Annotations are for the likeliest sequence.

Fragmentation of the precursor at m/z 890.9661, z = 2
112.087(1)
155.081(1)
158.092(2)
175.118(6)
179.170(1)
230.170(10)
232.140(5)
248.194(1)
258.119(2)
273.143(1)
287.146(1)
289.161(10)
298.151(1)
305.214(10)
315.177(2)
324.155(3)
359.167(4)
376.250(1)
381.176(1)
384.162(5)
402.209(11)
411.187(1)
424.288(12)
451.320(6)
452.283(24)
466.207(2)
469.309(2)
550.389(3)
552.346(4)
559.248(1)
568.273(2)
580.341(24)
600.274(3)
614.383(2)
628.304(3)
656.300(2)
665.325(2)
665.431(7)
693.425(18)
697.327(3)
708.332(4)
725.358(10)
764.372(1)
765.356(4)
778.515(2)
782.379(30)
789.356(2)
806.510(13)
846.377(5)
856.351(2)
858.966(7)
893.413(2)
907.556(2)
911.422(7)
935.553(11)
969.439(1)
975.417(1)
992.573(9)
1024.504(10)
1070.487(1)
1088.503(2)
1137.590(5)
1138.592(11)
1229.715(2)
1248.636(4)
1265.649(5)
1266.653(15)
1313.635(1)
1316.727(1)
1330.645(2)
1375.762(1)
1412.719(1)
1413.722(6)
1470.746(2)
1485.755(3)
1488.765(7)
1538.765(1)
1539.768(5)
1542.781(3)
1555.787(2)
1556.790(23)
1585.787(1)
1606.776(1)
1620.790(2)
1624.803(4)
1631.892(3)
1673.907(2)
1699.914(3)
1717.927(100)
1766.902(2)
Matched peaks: [(175.118, "y1 +R"), (232.140, "y2 +G"), (466.207, "y4 +SM[Oxidation]"), (789.356, "y7 +PPE"), (846.377, "y8 +G"), (975.417, "y9 +E"), (1088.503, "y10 +L"), (665.325, "y12++ +QI"), (452.283, "b1 +[TMTpro]-F"), (580.341, "b2 +Q"), (693.425, "b3 +I"), (806.510, "b4 +L"), (935.553, "b5 +E"), (992.573, "b6 +G"), (158.092, "y1-NH3"), (315.177, "y3-CH4SO"), (402.209, "y4-CH4SO"), (628.304, "y6-CH4SO"), (725.358, "y7-CH4SO"), (782.379, "y8-CH4SO"), (911.422, "y9-CH4SO"), (1024.504, "y10-CH4SO"), (1070.487, "y10-H2O"), (1137.590, "y11-CH4SO"), (1265.649, "y12-CH4SO"), (424.288, "a1"), (552.346, "a2"), (665.431, "a3"), (778.515, "a4"), (907.556, "a5"), (858.966, "p-CH4SO++"), (324.155, "int. PPE"), (381.176, "int. EGPP"), (411.187, "int. PPES"), (112.087, "imm(R-NH3)"), (305.214, "cleaved tag")]
Suggested sequence: [TMTpro]-FQILEGPPESM[Oxidation]GR (99%)
Modified residues: a TMTpro tag on the N-terminus and oxidation on M11 | Molecular formula: C72[13C]7H126N18[15N]2O24S | Monoisotopic mass: 1779.9150 Da | Intensity explained: 47% | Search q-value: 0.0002 | Observed mass: 1779.918 Da | Residues whose order the peaks leave open: P7-E9, S10-M11

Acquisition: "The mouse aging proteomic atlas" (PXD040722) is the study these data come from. Derived from Mus musculus. Experimental condition: strain: C57BL/6J; genotype: wild type; mixed in run: ages 6, 15, 24 and 30 months. Digestion enzyme: trypsin. Acquired on Orbitrap Fusion Lumos.